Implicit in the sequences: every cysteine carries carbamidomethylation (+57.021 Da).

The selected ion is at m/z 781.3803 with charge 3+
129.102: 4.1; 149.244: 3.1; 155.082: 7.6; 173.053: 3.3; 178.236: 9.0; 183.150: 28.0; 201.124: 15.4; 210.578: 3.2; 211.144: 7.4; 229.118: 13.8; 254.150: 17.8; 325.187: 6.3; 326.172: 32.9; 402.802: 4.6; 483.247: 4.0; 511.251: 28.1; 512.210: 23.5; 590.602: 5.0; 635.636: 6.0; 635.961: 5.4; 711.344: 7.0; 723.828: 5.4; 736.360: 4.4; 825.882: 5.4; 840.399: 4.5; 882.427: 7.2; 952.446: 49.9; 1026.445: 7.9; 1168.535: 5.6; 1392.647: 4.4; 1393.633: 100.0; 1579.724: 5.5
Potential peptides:
#1 DLPIPGVAGEPGAAAADEAKPHGDS: 90%
Chemical formula: C100H156N28O37
Calculated mass: 2341.1186 Da
Mass error: +0.2 ppm
Explained intensity: 84%
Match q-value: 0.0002
Residues whose order the peaks leave open: D1-L2, P5-V7, G9-E10, P11-A13, A16-D17, A19-K20, P21-S25
Annotation:
155.082	internal PG
183.150	internal LP-CO
201.124	a2
211.144	internal LP
229.118	b2
254.150	internal PGV
325.187	internal PGVA
326.172	b3
511.251	internal PGVAGE
512.210	y5
711.344	y7
825.882	y18^2+
840.399	y8
952.446	y21^2+
1026.445	y10
1168.535	y12
1393.633	y15
1579.724	y17

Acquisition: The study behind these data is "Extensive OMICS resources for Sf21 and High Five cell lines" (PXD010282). Species listed for the study: Spodoptera frugiperda and Trichoplusia ni. Sample details: strain: High Five; material: cells; extract: tryptic peptides, high pH reversed-phase prefractionated; method: MaxQuant Andromeda peak list, HCD FTMS. Protease used: trypsin. Note that fragments of known charge are reported as if singly charged.